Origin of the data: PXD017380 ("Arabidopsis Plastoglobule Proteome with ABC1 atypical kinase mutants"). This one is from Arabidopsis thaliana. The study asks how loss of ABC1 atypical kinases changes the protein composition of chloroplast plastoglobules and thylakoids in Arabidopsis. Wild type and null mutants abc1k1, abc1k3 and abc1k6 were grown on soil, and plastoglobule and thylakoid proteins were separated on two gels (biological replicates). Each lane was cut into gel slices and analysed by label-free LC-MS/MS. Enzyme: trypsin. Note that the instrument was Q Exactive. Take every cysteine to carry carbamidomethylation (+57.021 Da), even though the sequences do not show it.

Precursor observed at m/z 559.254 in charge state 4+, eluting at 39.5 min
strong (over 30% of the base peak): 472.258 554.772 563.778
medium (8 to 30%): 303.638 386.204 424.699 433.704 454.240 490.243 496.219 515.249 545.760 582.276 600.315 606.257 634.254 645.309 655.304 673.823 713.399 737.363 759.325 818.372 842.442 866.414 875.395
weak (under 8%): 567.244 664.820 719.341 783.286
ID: ASNLEEDEGYFLELQPAER with an aluminium ion in place of three protons (+23.958 Da); the site is not settled [0.90]
Fragment ions: 472.26 y4; 600.32 y5; 713.40 y6; 866.41 y7; 433.70 y7²⁺; 490.24 y8²⁺; 563.78 y9²⁺; 645.31 y10²⁺; 673.82 y11²⁺; 386.20 b4; 515.25 b5; 759.33 b7; 454.24 y4-H2O; 424.70 y7-H2O²⁺; 554.77 y9-H2O²⁺; 664.82 y11-H2O²⁺